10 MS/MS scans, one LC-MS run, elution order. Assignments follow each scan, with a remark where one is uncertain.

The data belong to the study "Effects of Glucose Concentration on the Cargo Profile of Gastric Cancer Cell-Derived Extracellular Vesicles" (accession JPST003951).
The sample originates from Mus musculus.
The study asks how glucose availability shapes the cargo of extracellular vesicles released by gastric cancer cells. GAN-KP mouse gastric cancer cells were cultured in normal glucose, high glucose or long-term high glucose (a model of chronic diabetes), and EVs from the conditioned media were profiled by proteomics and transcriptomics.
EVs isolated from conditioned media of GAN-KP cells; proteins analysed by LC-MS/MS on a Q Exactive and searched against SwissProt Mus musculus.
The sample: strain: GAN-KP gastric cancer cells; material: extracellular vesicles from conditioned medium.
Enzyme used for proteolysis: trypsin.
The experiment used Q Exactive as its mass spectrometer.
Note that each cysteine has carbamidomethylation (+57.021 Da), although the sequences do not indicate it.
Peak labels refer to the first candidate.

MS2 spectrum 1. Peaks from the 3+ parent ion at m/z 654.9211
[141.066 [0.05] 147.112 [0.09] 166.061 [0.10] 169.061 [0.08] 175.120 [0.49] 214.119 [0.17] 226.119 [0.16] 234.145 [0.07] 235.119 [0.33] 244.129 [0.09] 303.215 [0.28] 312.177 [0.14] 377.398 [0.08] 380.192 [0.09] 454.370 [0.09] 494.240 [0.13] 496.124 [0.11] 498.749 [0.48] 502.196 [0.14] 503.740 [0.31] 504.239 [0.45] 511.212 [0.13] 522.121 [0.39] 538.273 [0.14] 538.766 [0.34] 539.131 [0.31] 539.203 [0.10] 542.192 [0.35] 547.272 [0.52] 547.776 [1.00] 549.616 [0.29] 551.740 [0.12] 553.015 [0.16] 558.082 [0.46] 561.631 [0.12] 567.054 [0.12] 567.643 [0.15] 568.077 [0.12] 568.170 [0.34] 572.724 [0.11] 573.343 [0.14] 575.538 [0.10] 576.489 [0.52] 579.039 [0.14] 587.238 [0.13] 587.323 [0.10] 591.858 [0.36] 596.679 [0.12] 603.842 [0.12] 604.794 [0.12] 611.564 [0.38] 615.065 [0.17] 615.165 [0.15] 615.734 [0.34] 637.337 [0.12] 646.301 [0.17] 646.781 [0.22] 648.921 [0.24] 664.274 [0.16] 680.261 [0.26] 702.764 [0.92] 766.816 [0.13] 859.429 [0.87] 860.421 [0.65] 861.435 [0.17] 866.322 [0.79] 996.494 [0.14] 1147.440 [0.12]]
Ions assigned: 175.120 y1 +R; 680.261 y5; 866.322 y7 +GE; 502.196 y8^2 +H; 1147.440 y10 +SG; 702.764 y12^2 +PC; 766.816 y13^2 +K; 169.061 b2-H2O; 648.921 p-H2O^3
Likeliest peptide: EGEDKPCSGHGECQCGR 90%
Intensity explained: 19%
Backbone bonds with an ion: 7 of 16

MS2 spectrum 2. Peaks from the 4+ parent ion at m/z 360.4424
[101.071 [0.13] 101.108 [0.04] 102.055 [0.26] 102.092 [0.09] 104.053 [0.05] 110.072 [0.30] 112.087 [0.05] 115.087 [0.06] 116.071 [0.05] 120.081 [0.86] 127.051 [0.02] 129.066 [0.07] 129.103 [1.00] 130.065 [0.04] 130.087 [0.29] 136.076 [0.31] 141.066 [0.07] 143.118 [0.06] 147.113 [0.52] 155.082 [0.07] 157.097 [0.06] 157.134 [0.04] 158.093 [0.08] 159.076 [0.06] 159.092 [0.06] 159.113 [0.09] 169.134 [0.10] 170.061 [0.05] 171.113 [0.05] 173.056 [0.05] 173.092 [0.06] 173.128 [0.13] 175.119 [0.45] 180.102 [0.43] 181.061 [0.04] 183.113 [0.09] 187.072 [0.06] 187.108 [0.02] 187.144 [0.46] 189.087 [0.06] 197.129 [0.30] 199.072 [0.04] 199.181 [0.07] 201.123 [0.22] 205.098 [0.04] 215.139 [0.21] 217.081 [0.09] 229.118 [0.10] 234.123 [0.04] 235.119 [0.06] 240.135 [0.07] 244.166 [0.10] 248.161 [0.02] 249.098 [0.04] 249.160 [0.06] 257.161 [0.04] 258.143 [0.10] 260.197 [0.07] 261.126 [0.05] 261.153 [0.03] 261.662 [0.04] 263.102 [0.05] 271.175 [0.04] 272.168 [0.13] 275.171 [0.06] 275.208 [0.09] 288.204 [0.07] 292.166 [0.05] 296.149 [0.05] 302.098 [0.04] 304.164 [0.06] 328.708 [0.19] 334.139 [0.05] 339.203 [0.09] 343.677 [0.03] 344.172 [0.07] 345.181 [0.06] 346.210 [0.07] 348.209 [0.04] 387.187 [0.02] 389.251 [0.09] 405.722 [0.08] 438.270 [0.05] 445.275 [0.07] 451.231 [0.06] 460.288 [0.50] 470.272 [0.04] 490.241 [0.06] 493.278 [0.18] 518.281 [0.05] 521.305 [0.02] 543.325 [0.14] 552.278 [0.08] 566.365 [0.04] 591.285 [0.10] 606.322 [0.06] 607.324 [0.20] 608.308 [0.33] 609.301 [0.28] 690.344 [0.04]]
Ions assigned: 147.113 y1 +K; 275.208 y2 +K; 438.270 y3 +Y; 566.365 y4 +K; 348.209 y5^2 +E; 405.722 y6^2 +D; 215.139 b2 +TL; 387.187 b4 +DG; 129.103 y1-H2O; 130.087 y1-NH3; 275.171 y4-NH3^2; 339.203 y5-H2O^2; 197.129 b2-H2O; 187.144 a2; 302.098 int. DGE; 101.108 Imm-K; 102.055 Imm-E; 136.076 Imm-Y
Likeliest peptide: TLDGELDEKYKK 99%
Intensity explained: 32%
Backbone bonds with an ion: 8 of 11

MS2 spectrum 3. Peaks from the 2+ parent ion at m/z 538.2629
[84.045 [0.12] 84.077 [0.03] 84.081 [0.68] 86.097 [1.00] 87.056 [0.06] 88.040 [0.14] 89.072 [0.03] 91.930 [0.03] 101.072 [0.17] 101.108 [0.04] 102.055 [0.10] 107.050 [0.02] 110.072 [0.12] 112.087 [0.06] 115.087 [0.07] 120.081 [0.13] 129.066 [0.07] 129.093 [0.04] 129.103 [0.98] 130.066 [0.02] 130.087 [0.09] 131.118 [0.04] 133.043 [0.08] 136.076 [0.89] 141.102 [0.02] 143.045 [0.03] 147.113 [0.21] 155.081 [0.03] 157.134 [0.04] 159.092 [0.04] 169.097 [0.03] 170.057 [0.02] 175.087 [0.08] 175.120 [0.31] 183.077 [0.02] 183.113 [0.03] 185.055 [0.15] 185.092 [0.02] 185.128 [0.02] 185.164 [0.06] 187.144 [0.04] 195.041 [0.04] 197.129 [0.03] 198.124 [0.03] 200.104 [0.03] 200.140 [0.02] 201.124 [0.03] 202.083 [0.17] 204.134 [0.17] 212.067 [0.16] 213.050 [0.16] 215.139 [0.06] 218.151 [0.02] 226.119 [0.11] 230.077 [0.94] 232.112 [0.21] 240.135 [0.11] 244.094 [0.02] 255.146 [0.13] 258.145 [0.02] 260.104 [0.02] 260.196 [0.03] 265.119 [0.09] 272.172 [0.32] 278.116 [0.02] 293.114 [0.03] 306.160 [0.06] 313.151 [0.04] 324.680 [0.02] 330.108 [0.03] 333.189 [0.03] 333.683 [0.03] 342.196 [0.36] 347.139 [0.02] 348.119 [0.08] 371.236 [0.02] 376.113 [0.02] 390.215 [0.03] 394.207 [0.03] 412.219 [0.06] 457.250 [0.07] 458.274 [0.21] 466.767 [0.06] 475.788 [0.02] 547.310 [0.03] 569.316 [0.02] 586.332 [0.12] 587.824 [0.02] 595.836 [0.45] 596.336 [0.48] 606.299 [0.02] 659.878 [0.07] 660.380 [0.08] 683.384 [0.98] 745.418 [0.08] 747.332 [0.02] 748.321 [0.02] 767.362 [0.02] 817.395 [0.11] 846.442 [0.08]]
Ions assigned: 175.120 y1 +R; 272.172 y2 +P; 371.236 y3 +V; 458.274 y4 +S; 586.332 y5 +Q; 683.384 y6 +P; 342.196 y6^2; 846.442 y7 +Y; 230.077 b2 +DN; 255.146 y2-NH3; 333.189 y6-H2O^2; 333.683 y6-NH3^2; 212.067 b2-H2O; 213.050 b2-NH3; 376.113 b3-NH3; 88.040 a1; 202.083 a2; 313.151 int. PQS; 412.219 int. PQSV; 84.045 Imm-Q-NH3; 87.056 Imm-N; 101.072 Imm-Q; 112.087 Imm-R-NH3; 136.076 Imm-Y
Likeliest peptide: DNYPQSVPR 99%
Intensity explained: 43%
Backbone bonds with an ion: 7 of 8

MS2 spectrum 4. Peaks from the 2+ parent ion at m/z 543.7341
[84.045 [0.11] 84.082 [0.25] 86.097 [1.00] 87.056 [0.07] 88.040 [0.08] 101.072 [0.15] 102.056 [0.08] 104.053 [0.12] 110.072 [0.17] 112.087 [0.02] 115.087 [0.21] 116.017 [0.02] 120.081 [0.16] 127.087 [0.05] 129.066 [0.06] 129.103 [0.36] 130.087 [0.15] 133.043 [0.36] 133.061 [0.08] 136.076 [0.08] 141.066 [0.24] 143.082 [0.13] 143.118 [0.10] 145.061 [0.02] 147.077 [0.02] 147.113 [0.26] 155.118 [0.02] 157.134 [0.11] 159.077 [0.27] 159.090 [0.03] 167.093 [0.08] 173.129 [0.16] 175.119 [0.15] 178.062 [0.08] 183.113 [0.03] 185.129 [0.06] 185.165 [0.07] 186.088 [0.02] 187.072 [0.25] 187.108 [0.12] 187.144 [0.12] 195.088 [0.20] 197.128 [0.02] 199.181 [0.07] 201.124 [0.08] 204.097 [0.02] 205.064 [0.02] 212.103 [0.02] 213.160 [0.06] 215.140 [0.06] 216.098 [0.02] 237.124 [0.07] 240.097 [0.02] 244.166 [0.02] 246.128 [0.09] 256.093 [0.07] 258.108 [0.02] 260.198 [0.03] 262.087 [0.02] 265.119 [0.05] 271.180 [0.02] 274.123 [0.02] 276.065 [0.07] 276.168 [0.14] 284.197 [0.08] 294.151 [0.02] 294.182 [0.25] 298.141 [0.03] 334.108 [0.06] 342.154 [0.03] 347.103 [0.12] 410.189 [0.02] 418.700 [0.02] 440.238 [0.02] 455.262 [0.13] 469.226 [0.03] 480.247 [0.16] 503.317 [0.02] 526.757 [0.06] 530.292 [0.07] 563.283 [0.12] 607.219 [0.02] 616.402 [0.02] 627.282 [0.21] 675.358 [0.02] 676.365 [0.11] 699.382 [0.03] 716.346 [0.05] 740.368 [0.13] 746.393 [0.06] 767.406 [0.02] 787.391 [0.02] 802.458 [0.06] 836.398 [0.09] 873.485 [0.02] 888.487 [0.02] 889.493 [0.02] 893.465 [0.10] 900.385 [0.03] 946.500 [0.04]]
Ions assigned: 147.113 y1 +K; 294.182 y2 +F; 480.247 y4 +GE; 627.282 y5 +M[Oxidation]; 740.368 y6 +L; 187.072 b2 +AD; 347.103 b3 +C; 607.219 b5 +LM[Oxidation]; 129.103 y1-H2O; 130.087 y1-NH3; 563.283 y5-CH4SO; 676.365 y6-CH4SO; 836.398 y7-CH4SO; 159.077 a2; 334.108 int. M[Oxidation]GE; 84.045 Imm-E-H2O; 84.082 Imm-K-NH3; 86.097 Imm-L/I; 88.040 Imm-D; 102.056 Imm-E; 104.053 Imm-M; 120.081 Imm-F; 133.043 Imm-C(cam)
Likeliest peptide: ADCLM[Oxidation]GEFK 99%
Intensity explained: 50%
Backbone bonds with an ion: 6 of 8

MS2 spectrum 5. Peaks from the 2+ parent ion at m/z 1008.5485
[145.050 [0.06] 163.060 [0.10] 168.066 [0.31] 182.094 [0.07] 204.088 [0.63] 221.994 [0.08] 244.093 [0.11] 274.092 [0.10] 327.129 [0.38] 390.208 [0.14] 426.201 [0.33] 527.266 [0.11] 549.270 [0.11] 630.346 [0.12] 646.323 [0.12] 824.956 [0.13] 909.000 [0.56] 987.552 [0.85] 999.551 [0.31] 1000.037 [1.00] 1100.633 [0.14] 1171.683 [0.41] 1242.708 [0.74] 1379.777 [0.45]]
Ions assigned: 390.208 y4; 527.266 y5 +H; 987.552 y9; 1100.633 y10 +L; 1171.683 y11 +A; 1242.708 y12 +A; 1379.777 y13 +H; 824.956 y16^2 +PTA; 909.000 y18^2 +PA; 182.094 b2-H2O; 549.270 b6-NH3; 999.551 p-H2O^2; 1000.037 p-NH3^2
Likeliest peptide: QAPAPTAHAALPHLLHASGR 90%
Intensity explained: 68%
Backbone bonds with an ion: 9 of 19

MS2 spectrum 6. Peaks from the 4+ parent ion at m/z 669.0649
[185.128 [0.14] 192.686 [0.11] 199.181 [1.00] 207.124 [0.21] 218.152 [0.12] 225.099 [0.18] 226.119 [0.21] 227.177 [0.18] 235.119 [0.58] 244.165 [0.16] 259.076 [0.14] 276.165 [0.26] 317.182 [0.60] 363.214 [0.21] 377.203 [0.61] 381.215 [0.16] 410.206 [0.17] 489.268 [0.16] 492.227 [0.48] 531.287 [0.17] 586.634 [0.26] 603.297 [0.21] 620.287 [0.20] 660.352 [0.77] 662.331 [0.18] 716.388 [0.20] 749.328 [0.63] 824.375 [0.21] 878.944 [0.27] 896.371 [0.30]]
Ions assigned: 377.203 y3 +TEK; 492.227 y4 +D; 620.287 y5 +Q; 749.328 y6 +E; 896.371 y7 +M[Oxidation]; 227.177 b2 +LL; 716.388 b12^2; 199.181 a2; 363.214 int. PHK
Likeliest peptide: LLPHKPQLFQDNCGEM[Oxidation]EQDTEK 90%
Intensity explained: 42%
Backbone bonds with an ion: 7 of 21

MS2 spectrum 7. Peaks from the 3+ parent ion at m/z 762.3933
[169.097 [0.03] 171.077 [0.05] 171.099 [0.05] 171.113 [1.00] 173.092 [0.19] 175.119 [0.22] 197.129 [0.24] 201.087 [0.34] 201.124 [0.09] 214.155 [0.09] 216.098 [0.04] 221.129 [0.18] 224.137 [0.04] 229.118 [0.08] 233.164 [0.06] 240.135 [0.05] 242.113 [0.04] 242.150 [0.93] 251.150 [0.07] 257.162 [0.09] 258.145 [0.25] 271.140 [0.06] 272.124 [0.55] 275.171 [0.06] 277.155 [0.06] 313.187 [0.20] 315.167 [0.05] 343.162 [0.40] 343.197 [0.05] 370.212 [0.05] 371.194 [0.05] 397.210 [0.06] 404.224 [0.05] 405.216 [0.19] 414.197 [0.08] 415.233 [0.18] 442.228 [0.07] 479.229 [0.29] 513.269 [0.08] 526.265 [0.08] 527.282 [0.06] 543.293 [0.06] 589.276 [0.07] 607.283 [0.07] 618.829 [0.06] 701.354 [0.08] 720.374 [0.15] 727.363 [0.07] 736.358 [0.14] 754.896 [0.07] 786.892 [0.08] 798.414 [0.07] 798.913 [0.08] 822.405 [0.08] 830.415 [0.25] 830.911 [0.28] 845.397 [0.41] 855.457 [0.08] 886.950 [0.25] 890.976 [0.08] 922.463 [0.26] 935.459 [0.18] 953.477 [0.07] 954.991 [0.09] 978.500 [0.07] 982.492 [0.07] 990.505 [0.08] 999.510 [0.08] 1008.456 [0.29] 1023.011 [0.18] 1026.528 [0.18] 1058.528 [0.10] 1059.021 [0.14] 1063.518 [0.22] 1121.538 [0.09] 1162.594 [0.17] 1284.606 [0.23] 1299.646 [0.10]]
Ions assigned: 275.171 y2 +QK; 479.229 y4 +GM[Oxidation]; 607.283 y5 +Q; 720.374 y6 +L; 935.459 y8 +SQ; 1063.518 y9 +Q; 1162.594 y10 +V; 1299.646 y11 +H; 736.358 y13^2 +AT; 786.892 y14^2 +T; 830.415 y15^2 +S; 886.950 y16^2 +L; 922.463 y17^2 +A; 171.113 b2 +AV; 242.150 b3 +A; 313.187 b4 +A; 442.228 b5 +E; 513.269 b6 +A; 257.162 y2-H2O; 258.145 y2-NH3; 415.233 y4-CH4SO; 727.363 y13-H2O^2; 754.896 y14-CH4SO^2; 798.414 y15-CH4SO^2; 224.137 b3-H2O; 214.155 a3; 173.092 int. TA; 201.087 int. AE; 201.124 int. LS; 216.098 int. QS; 272.124 int. AAE; 315.167 int. VQS; 343.162 int. AAEA; 371.194 int. VAAE; 798.913 y15-CH4SO^2 iso1; 830.911 y15^2 iso1
Likeliest peptide: AVAAEALSTATHVQSQLQGM[Oxidation]QK 99%
Intensity explained: 63%
Backbone bonds with an ion: 16 of 21

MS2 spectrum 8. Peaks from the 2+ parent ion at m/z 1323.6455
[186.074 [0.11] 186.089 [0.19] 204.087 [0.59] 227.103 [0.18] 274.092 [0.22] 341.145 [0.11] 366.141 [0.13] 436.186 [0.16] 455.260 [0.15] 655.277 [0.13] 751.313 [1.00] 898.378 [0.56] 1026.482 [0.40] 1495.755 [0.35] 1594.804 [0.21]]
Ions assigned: 436.186 y3 +CEK; 751.313 y6 +PSM; 898.378 y7 +F; 1026.482 y8 +K; 186.089 b2 +NA; 227.103 int. PE; 341.145 int. NPE; 455.260 int. VNLQ
Likeliest peptide: NANPEWNQVVNLQIKFPSMCEK 60%

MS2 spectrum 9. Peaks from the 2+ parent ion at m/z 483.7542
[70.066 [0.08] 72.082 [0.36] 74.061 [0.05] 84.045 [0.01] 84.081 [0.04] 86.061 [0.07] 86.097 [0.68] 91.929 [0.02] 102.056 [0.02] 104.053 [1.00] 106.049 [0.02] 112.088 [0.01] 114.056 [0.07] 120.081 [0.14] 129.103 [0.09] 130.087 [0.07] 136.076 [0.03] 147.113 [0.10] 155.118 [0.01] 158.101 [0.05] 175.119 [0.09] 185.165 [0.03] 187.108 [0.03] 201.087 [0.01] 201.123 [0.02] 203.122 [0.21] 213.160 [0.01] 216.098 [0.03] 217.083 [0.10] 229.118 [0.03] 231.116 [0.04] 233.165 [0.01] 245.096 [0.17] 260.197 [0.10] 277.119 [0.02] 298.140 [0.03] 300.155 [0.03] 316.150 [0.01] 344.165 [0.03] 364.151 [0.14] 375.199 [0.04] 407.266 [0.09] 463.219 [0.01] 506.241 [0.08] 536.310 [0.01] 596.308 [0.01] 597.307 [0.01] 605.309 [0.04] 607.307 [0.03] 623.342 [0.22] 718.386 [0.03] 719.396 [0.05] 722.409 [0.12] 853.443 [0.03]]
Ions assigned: 147.113 y1 +K; 260.197 y2 +L; 407.266 y3 +F; 536.310 y4 +E; 623.342 y5 +S; 722.409 y6 +V; 853.443 y7 +M; 114.056 b1 +[Acetyl]-A; 245.096 b2 +M; 344.165 b3 +V; 129.103 y1-H2O; 130.087 y1-NH3; 86.061 a1; 187.108 int. VS; 203.122 int. MV-CO; 217.083 int. SE; 231.116 int. MV; 277.119 int. EF; 298.140 int. VSE-H2O; 316.150 int. VSE; 364.151 int. SEF; 463.219 int. VSEF; 72.082 Imm-V; 84.045 Imm-E-H2O; 84.081 Imm-K-NH3; 86.097 Imm-L/I; 102.056 Imm-E; 104.053 Imm-M; 120.081 Imm-F
Likeliest peptide: [Acetyl]-AMVSEFLK 99%
Intensity explained: 83%
Backbone bonds with an ion: 7 of 7

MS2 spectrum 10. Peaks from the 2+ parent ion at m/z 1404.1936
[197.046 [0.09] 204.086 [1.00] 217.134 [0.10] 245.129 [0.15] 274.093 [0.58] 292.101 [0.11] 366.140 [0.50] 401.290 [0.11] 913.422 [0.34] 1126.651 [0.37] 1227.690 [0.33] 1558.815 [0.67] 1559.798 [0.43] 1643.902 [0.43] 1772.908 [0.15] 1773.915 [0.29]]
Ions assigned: 401.290 y3 +LIR; 1126.651 y10; 1227.690 y11 +T; 1558.815 y14 +SED; 1772.908 y16 +TI; 1773.915 y16 iso1
Likeliest peptide: FSEPFYTYTISEDTPIGTEIDLIR 60%